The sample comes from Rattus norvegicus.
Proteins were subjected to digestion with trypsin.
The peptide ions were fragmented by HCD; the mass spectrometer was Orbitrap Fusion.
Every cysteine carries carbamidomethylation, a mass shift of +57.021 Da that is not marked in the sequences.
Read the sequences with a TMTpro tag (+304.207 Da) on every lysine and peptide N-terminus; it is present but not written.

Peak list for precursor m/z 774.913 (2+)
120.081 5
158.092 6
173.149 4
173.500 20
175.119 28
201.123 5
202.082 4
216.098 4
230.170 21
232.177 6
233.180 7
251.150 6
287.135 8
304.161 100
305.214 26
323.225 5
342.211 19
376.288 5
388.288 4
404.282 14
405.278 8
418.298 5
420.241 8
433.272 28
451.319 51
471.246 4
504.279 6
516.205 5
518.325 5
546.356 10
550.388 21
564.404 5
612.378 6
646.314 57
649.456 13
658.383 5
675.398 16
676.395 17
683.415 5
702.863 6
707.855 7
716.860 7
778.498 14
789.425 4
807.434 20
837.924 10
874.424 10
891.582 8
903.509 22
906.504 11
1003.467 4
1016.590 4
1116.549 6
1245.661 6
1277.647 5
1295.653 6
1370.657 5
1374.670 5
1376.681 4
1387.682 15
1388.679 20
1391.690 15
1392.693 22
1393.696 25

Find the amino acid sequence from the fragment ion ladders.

Precursor: m/z 774.913; charge: 2+; neutral mass: 1547.811 Da.

y series, read from the C-terminus, beginning at water plus a proton (19.018):
y1 175.119: +156.101 = R
y2 304.161: +129.042 = E
y(n) 646.314: +342.153 = a gap, left open
y(n) 874.424: +228.110 = a gap, perhaps D + L/I, or E + V, or M + P
y(n) 1003.467: +129.043 = E
y(n) 1116.549: +113.082 = L/I
Last y ion to MH+: 432.27 = Q with the terminal +304.21

Take a proton (1.007) as the start and read the b series from the N-terminus:
b1 433.272: +432.265 = Q with the terminal +304.21
b2 546.356: +113.084 = L/I
b3 675.398: +129.042 = E
b5 903.509: +228.111 = a gap, perhaps D + L/I, or E + V, or M + P
b6 1016.590: +113.081 = L/I
b8 1245.661: +229.071 = a gap, perhaps D + N
MH+ minus water minus the last b ion: 285.15 = a gap, perhaps E + R, or V + W

That gives QLE[gap 228.111]L[gap 229.071]ER; these steps do not settle the rest. I and L are not distinguished.

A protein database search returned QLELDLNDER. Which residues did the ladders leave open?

228.111: LD, 228.111 by calculation
229.071: ND, 229.070 by calculation
Whole peptide: calculated 1547.812 Da, measured 1547.811.

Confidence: high, 99%
Assignments:
158.092	y1-NH3
175.119	y1
287.135	y2-NH3
304.161	y2
305.214	cleaved tag
405.278	a1
433.272	b1
471.246	internal LELD
516.205	y4-NH3
546.356	b2
646.314	y5
675.398	b3
874.424	y7
903.509	b5
1003.467	y8
1016.590	b6
1116.549	y9
1245.661	b8